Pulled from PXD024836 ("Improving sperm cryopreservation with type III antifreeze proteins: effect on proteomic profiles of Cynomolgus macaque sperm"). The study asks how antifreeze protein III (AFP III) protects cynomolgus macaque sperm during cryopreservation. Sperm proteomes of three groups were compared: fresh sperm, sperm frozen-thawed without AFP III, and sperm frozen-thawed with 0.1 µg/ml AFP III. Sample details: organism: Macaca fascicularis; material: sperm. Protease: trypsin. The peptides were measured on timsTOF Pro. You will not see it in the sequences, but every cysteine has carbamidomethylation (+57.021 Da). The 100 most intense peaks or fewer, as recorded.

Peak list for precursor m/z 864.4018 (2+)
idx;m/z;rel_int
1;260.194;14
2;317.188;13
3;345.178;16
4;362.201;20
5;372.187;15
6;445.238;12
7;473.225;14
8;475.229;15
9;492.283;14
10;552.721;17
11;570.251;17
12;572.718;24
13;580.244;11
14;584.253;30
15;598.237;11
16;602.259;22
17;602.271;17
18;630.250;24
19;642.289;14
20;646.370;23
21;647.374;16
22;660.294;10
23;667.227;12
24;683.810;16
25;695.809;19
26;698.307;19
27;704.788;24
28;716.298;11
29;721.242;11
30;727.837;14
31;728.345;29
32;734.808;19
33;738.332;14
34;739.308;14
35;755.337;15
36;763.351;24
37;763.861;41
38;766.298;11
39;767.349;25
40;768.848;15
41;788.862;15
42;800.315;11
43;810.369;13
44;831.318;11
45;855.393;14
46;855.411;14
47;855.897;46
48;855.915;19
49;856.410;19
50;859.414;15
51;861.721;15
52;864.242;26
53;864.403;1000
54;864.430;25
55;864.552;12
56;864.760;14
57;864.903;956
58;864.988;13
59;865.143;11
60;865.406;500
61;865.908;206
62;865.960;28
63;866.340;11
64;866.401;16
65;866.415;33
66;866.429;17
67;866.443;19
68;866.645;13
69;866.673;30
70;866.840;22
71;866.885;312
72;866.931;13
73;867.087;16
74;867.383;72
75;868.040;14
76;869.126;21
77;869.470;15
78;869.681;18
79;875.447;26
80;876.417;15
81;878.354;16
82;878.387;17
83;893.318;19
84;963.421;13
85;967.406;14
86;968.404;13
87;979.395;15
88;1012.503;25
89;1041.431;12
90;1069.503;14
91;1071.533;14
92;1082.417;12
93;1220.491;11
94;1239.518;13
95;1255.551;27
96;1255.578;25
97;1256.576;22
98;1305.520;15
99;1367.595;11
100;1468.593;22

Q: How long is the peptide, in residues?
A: The peptide is 17 residues long.

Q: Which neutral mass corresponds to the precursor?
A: A neutral mass of 1726.789 Da follows from (m/z − 1.00728) × 2.

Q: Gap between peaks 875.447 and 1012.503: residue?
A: A gap of 137.056 fits histidine (H), residue mass 137.059.

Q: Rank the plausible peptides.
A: TTAAQEGGHNDGVETIK (prob. 99%)

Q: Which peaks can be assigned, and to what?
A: [(260.194, "y2"), (646.370, "y6"), (875.447, "y8"), (1012.503, "y9"), (1069.503, "y10"), (1255.578, "y12"), (727.837, "y14++"), (763.351, "y15++"), (345.178, "b4"), (473.225, "b5"), (602.271, "b6"), (967.406, "b10"), (1082.417, "b11"), (1367.595, "b14"), (1468.593, "b15"), (734.808, "b15++"), (683.810, "y13-NH3++"), (584.253, "b6-H2O"), (698.307, "b8-H2O"), (445.238, "a5"), (855.411, "precursor-H2O++"), (855.897, "precursor-NH3++"), (864.403, "precursor++"), (647.374, "y6 M+1"), (855.915, "precursor-H2O++ M+1"), (856.410, "precursor-H2O++ M+2"), (968.404, "b10 M+1"), (1256.576, "y12 M+1")]

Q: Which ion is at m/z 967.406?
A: The peak at m/z 967.406 is b10: the first 10 residues (TTAAQEGGHN), charge 1+.

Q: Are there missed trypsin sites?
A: Zero.